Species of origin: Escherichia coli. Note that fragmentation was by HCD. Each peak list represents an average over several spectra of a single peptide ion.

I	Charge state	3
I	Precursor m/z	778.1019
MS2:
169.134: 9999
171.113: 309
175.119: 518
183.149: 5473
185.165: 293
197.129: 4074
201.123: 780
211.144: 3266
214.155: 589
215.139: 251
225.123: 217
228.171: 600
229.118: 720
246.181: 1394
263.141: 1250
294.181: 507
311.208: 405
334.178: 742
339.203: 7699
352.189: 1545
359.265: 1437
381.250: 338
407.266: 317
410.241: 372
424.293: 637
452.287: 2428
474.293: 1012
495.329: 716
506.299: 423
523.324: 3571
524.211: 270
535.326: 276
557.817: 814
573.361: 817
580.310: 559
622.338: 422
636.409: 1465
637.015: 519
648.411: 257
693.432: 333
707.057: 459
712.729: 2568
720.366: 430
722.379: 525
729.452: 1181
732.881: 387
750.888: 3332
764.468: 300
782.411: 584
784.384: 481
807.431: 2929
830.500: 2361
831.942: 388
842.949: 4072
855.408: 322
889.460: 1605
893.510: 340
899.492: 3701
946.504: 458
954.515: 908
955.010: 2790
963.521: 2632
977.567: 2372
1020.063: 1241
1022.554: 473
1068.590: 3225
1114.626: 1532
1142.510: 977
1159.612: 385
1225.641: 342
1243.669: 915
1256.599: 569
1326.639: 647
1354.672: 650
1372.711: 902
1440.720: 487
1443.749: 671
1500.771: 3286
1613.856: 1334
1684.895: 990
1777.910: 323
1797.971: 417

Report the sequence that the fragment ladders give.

The 3+ precursor ion, m/z 778.1019, has neutral mass 2331.284 Da.

The y series is read from the C-terminus and starts from water plus a proton (19.018):
y2 246.181: +227.163 = a gap that fits K + V (order open)
y3 359.265: +113.084 = L/I
y4 474.293: +115.028 = D
y5 573.361: +99.068 = V
y? 729.452: +156.091 = a gap that fits R, or G + V (order open)
y? 830.500: +101.048 = T
y? 977.567: +147.067 = F
y? 1114.626: +137.059 = H
y? 1243.669: +129.043 = E
y? 1372.711: +129.042 = E
y? 1443.749: +71.038 = A
y? 1500.771: +57.022 = G
y? 1613.856: +113.085 = L/I
y? 1684.895: +71.039 = A
y? 1797.971: +113.076 = L/I
Remainder from the last y ion to MH+: 534.32 = an unassigned stretch

b series, N-terminal end first, starting from the mass of a proton (1.007):
b2 197.129: +196.122 = a gap that fits P + V (order open)
b3 294.181: +97.052 = P
b4 407.266: +113.085 = L/I
b5 535.326: +128.060 = Q
b6 648.411: +113.085 = L/I

The steps fix {196.122}PLQLALGAEEHFT{156.091}VDL{227.163}, where a mass stands for residues that they leave open. Mass does not tell L from I, so L stands for either.

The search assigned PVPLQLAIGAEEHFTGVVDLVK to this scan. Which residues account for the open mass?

196.122 Da is PV, whose residues add up to 196.121.
156.091 Da is GV, whose residues add up to 156.090.
227.163 Da is VK, whose residues add up to 227.163.
The peptide's calculated mass is 2331.284 Da.

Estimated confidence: 0.95
Interpreted peaks:
169.134 → a2
171.113 → internal IG
183.149 → internal PL-CO
197.129 → b2
201.123 → internal DL-CO
211.144 → internal PL
228.171 → y2-H2O
229.118 → internal DL
246.181 → y2
294.181 → b3
339.203 → internal PLQ
359.265 → y3
407.266 → b4
452.287 → internal PLQL
474.293 → y4
523.324 → internal PLQLA
535.326 → b5
557.817 → y10²⁺
573.361 → y5
622.338 → y11²⁺
636.409 → internal PLQLAI
648.411 → b6
712.729 → y20³⁺
722.379 → y13²⁺
729.452 → y7
750.888 → y14²⁺
807.431 → y15²⁺
830.500 → y8
842.949 → y16²⁺
899.492 → y17²⁺
954.515 → y18-H2O²⁺
955.010 → y18-NH3²⁺
963.521 → y18²⁺
977.567 → y9
1020.063 → y19²⁺
1068.590 → y20²⁺
1114.626 → y10
1243.669 → y11
1372.711 → y12
1443.749 → y13
1500.771 → y14
1613.856 → y15
1684.895 → y16
1797.971 → y17